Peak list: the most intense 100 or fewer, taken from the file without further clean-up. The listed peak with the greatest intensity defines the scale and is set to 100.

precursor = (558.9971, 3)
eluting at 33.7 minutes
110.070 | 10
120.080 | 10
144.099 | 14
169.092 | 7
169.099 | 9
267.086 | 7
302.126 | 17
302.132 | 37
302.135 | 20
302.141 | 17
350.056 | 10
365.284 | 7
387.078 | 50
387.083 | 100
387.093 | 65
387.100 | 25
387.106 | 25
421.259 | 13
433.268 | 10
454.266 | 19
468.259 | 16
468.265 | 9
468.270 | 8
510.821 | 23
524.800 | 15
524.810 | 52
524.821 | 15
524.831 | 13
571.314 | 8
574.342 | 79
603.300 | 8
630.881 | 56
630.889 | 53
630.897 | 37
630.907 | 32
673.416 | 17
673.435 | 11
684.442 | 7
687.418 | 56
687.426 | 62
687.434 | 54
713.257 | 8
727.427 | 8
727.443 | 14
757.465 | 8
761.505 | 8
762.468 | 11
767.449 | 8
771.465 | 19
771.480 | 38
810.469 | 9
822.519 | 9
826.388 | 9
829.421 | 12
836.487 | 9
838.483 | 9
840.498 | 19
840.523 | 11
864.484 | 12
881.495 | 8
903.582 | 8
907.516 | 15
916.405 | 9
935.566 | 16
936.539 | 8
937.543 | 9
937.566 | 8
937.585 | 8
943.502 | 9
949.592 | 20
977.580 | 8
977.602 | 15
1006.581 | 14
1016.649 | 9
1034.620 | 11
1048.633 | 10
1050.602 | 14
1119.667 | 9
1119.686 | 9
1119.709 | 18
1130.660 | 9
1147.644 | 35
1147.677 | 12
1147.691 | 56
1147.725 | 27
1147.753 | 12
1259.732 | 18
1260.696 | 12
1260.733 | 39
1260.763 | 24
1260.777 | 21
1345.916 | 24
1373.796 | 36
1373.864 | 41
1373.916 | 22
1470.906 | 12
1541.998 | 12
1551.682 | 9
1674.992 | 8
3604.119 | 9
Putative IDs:
1) LPFNVIRHAVLLPAD, almost certain, 99%
Mods: none
Molecular formula: C79H127N21O19
Monoisotopic mass: 1673.9617 Da
Precursor mass error: +4.6 ppm
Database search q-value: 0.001
Protein match: Semaphorin-4A (SEMA4A, Q9H3S1)
Residues: 299-313
Precursor neutral mass: 1673.969 Da
Order taken from the database: L1-V5, I6-R7
Fragment ions: 110.070 = imm(H) | 120.080 = imm(F) | 302.135 = y3 | 421.259 = int HAVL | 524.810 = b9 2+ | 571.314 = b5 | 574.342 = b10 2+ | 630.881 = b11 2+ | 687.426 = b12 2+ | 727.427 = int PFNVIR | 727.443 = b13-NH3 2+ | 762.468 = b14-H2O 2+ | 771.465 = b14 2+ | 822.519 = b7-H2O | 840.498 = b7 | 977.580 = b8 | 1048.633 = b9 | 1119.686 = a10 | 1130.660 = b10-NH3 | 1147.677 = b10 | 1260.763 = b11 | 1373.864 = b12 | 1470.906 = b13 | 1674.992 = precursor

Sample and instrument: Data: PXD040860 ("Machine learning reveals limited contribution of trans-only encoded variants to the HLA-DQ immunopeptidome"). Species sampled: Homo sapiens. Experimental condition: run type: fraction series; strain: IHW09043; material: HLA-homozygous B lymphoblastoid cells; medium: RPMI with 15% fetal bovine serum and sodium pyruvate; extract: HLA-DQ-bound peptides (SPVL3 antibody affinity eluate); fraction: RP-HPLC fraction 24. Digestion protocol: none (no protease). The experiment used TripleTOF 5600 as its mass spectrometer.